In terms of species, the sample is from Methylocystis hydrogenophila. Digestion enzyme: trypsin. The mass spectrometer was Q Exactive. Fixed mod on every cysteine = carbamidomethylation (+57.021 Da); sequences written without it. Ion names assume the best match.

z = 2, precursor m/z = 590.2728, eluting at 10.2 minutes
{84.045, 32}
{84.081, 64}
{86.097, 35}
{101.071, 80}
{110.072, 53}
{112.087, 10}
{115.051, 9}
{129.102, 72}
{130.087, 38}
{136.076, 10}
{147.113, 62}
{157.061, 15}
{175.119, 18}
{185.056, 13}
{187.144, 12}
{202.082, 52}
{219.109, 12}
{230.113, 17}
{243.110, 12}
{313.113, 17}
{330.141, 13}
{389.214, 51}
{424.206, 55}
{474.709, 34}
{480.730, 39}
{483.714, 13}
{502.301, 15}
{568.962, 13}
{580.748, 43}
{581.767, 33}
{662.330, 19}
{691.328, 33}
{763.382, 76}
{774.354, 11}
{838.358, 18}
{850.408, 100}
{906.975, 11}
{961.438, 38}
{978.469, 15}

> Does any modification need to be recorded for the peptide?
None.

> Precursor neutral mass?
The expression (m/z − 1.00728) × 2 evaluates to 1178.531 Da.

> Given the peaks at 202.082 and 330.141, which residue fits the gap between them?
The interval measures 128.059 and matches glutamine (Q), residue mass 128.059.

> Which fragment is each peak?
y1 (147.11) | y3 (389.21) | y4 (502.30) | y5 (662.33) | y6 (763.38) | y7 (850.41) | y8 (978.47) | b2 (202.08) | b3 (330.14) | y1-18 (129.10) | y1-17 (130.09) | y8-17 (961.44) | y8-18(2+) (480.73) | b2-17 (185.06) | b3-17 (313.11) | prec-17(2+) (581.77) | int NQ (243.11) | immonium Q-17 (84.05) | immonium K-17 (84.08) | immonium L/I (86.10) | immonium Q (101.07)

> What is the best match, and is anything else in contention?
SNQSTCINQK
Chance of being right: 99%